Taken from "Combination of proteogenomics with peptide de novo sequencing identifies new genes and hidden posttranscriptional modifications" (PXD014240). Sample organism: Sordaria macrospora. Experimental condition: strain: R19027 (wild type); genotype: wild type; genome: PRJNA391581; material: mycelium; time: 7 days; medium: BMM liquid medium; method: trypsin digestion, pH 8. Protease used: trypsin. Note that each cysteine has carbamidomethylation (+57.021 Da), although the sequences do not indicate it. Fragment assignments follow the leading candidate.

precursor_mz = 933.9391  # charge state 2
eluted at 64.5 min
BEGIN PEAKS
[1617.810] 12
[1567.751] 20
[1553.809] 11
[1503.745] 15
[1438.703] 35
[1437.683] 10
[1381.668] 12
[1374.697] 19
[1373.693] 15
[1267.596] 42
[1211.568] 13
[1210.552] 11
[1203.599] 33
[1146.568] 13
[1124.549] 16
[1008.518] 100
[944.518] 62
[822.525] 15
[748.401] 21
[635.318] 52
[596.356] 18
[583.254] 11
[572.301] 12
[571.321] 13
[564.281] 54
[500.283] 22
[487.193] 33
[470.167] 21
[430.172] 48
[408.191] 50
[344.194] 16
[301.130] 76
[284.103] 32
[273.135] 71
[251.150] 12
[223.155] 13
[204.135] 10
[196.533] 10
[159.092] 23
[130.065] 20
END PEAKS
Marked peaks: y(2)+ at 204.135 | y(4)+ at 408.191 | y(6)+ at 564.281 | y(7)+ at 635.318 | y(8)+ at 748.401 | y(10)+ at 1008.518 | y(13)+ at 1267.596 | b(2)+ at 301.130 | b(3)+ at 430.172 | b(4)+ at 487.193 | y(4)-CH4SO+ at 344.194 | y(6)-CH4SO+ at 500.283 | y(7)-CH4SO+ at 571.321 | y(10)-CH4SO+ at 944.518 | y(13)-CH4SO+ at 1203.599 | b(2)-NH3+ at 284.103 | b(4)-NH3+ at 470.167 | b(5)-NH3+ at 583.254 | a(2)+ at 273.135 | immonium W at 159.092
Call: NWEGLGSDPYLAGVGM[Oxidation]GK (0.99)
Modifications: oxidation on M16
Formula: C82H123N21O27S
Precursor mass error: +1.0 ppm
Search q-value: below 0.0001
Species: Sordaria macrospora
Measured neutral mass: 1865.864 Da
Order taken from the database: N1-W2, G6-D8, P9-Y10, G13-V14, G15-M16, G17-K18